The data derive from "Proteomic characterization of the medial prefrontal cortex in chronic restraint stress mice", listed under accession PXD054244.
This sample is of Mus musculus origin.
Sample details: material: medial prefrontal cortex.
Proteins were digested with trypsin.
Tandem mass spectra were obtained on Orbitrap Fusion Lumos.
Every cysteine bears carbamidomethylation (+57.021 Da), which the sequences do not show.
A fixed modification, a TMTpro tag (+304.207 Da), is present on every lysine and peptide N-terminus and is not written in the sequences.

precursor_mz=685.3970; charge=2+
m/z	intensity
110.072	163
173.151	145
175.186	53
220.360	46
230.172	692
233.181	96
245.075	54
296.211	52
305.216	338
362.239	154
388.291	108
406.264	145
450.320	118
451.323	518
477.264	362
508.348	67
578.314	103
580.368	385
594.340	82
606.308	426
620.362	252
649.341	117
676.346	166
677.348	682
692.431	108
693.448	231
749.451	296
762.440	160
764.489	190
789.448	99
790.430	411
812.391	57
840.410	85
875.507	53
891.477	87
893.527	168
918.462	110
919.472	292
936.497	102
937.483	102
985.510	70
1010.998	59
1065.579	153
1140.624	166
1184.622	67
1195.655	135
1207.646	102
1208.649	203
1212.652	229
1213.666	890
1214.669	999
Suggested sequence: GDEALEK 0.50; alternatively GDEAIEK 0.50
Precursor neutral mass: 1368.779 Da
Peak identities for the leading candidate:
- 305.216: intact tag
- 362.239: b1
- 451.323: y1
- 477.264: b2
- 578.314: a3
- 580.368: y2
- 606.308: b3
- 677.348: b4
- 693.448: y3
- 762.440: a5
- 764.489: y4
- 790.430: b5
- 875.507: y5-H2O
- 891.477: a6
- 893.527: y5
- 919.472: b6